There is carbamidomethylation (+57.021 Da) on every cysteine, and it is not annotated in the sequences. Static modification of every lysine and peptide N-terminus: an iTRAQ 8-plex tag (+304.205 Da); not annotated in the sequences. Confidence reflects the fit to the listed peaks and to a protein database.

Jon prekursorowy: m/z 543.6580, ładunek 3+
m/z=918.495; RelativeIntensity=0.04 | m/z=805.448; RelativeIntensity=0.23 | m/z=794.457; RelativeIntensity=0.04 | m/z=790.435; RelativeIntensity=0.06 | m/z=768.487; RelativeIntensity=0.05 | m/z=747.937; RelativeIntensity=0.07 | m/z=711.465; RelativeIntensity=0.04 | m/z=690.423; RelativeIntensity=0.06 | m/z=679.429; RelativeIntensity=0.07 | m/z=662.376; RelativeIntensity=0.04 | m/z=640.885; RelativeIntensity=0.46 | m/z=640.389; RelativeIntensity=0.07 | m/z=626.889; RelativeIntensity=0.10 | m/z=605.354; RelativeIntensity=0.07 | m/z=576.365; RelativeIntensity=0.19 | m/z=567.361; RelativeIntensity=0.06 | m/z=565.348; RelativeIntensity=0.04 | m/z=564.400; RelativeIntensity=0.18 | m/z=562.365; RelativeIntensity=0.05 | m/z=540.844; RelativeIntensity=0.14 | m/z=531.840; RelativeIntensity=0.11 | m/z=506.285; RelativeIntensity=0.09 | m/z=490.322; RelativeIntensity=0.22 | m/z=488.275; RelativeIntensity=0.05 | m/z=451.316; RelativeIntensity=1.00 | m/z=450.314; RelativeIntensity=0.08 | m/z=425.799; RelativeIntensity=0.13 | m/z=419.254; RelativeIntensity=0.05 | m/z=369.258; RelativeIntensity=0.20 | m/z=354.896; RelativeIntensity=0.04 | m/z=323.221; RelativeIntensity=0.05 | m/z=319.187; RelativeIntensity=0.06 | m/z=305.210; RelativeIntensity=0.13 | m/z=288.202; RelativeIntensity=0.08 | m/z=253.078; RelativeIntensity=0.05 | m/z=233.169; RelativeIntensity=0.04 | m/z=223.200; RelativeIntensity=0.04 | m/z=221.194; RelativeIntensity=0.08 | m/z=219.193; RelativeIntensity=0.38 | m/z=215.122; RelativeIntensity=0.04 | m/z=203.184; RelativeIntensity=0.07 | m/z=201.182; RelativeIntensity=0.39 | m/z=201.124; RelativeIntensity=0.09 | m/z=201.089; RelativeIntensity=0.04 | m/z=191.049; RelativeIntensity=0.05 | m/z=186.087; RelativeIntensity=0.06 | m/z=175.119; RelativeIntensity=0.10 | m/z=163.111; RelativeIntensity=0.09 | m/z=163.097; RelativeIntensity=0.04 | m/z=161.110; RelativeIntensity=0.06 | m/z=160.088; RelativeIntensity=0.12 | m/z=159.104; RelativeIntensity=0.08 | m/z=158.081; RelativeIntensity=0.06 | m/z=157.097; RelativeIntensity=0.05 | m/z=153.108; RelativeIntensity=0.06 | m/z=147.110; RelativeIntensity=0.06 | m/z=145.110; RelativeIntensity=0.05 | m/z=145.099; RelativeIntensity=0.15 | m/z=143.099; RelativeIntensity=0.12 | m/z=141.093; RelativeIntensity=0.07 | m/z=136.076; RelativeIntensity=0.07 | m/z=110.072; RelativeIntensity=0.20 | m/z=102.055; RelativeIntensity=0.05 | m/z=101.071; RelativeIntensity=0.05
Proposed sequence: NSVGQQFLK (prob. 99%)
Formula: C59[13C]14H121N19[15N]2O20 | Monoisotopic mass: 1627.9507 Da | Explained intensity: 25% | Backbone bonds with an ion: 8 of 8 | Species: Penaeus vannamei | Precursor neutral mass: 1627.952 Da
Assignments:
- Imm-Q, 101.071
- intact tag, 305.210
- b1, 419.254
- y1, 451.316
- b2-H2O, 488.275
- b2, 506.285
- y2, 564.400
- b3, 605.354
- b4, 662.376
- y3, 711.465
- b5, 790.435
- b6, 918.495

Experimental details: Sample origin: Penaeus vannamei. The sample: material: hepatopancreas; treatment: white spot syndrome virus infection; time: 12 h post infection. Proteolysis: trypsin. Instrument of acquisition: Q Exactive HF.